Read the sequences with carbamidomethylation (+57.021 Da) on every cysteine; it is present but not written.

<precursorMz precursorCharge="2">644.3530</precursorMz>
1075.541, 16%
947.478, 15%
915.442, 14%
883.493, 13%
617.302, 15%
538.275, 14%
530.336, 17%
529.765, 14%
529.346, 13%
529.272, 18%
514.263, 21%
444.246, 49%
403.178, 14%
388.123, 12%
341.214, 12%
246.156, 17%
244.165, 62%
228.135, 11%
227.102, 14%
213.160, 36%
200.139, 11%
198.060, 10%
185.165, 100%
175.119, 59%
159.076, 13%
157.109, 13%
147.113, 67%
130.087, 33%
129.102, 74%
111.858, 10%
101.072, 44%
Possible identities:
* IVQEM[Oxidation]VKPAEK | near certain
Mods: oxidation on M5; Precursor error: +0.8 ppm; Bonds covered: 5 of 10; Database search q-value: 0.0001; Source protein: Band 7 protein (Pden_4673, A1BB40); Residues: 457-467; Residues whose order the peaks leave open: I1-V2, E4-M5, V6-K7, P8-E10
Assigned peaks:
1075.541, 16% <y9>
947.478, 15% <y8>
915.442, 14% <unknown>
883.493, 13% <y8-CH4SO>
617.302, 15% <b5>
538.275, 14% <y9++>
530.336, 17% <unknown>
529.765, 14% <y9-NH3++>
529.346, 13% <unknown>
529.272, 18% <y9-H2O++>
514.263, 21% <unknown>
444.246, 49% <y4>
403.178, 14% <unknown>
388.123, 12% <unknown>
341.214, 12% <b3>
246.156, 17% <unknown>
244.165, 62% <unknown>
228.135, 11% <internal VQ>
227.102, 14% <unknown>
213.160, 36% <b2>
200.139, 11% <internal VQ-CO>
198.060, 10% <unknown>
185.165, 100% <a2>
175.119, 59% <unknown>
159.076, 13% <unknown>
157.109, 13% <unknown>
147.113, 67% <y1>
130.087, 33% <y1-NH3>
129.102, 74% <y1-H2O>
111.858, 10% <unknown>
101.072, 44% <imm Q>

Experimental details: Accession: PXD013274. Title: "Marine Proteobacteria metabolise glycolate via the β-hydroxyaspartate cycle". Source organism: Paracoccus denitrificans PD1222. Proteins were subjected to digestion with trypsin. The mass spectrometer was Q Exactive.